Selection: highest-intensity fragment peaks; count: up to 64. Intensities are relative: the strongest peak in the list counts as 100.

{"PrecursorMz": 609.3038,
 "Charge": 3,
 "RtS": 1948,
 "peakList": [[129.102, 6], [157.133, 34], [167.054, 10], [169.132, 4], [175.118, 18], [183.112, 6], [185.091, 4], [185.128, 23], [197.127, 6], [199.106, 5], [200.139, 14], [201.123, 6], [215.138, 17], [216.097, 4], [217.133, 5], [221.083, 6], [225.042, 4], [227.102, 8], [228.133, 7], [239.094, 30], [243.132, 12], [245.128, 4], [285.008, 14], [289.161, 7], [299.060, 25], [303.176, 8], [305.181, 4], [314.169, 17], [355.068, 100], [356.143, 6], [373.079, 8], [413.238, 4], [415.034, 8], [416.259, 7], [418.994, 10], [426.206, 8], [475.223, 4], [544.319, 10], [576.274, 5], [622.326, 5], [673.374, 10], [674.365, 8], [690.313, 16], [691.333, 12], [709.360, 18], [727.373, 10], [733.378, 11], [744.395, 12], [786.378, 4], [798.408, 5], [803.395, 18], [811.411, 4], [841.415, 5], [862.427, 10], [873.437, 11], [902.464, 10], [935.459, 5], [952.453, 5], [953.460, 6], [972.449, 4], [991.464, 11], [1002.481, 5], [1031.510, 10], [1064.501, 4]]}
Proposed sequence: ETGRPVSPEEAEQIQR
ID confidence: 0.99
Molecular formula: C75H124N24O29
Share of listed intensity explained: 20%
Bonds covered: 9 of 15
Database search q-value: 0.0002
Taxon: Nitrospira moscoviensis
Residues the ladder does not order: E1-T2, G3-S7, A11-E12
Fragment assignments:
| m/z | ion |
|---|---|
| 175.118 | y1 |
| 303.176 | y2 |
| 356.143 | int(PEE) |
| 416.259 | y3 |
| 426.206 | b4-18 |
| 544.319 | y4 |
| 622.326 | b6-18 |
| 709.360 | b7-18 |
| 727.373 | b7 |
| 744.395 | y6 |
| 798.408 | y14^2+ |
| 873.437 | y7 |
| 935.459 | b9-18 |
| 953.460 | b9 |
| 1002.481 | y8 |
| 1064.501 | b10-18 |
Apparently also in the isolation window: AIEVINTGENR (2+), giving b2 185.128, y2 289.161, b3 314.169, b4 413.238, y4 475.223, y5 576.274, y6 690.313, y7 803.395, y8 902.464, y9 1031.510

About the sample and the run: Organism(s): Nitrospira moscoviensis. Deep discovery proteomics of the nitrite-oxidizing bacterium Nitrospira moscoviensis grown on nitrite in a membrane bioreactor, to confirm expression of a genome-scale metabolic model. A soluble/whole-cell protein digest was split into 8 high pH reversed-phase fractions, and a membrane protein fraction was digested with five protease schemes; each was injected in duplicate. Experimental condition: run type: fraction series; strain: M-1; genome: NZ_CP011801.1; material: cells; medium: NOB mineral salts medium with nitrite; setting: membrane bioreactor, steady state; extract: soluble protein fraction, high pH reversed-phase fractionated; fraction: high pH fraction 2. Proteins were cut into peptides with trypsin. Source instrument: Q Exactive.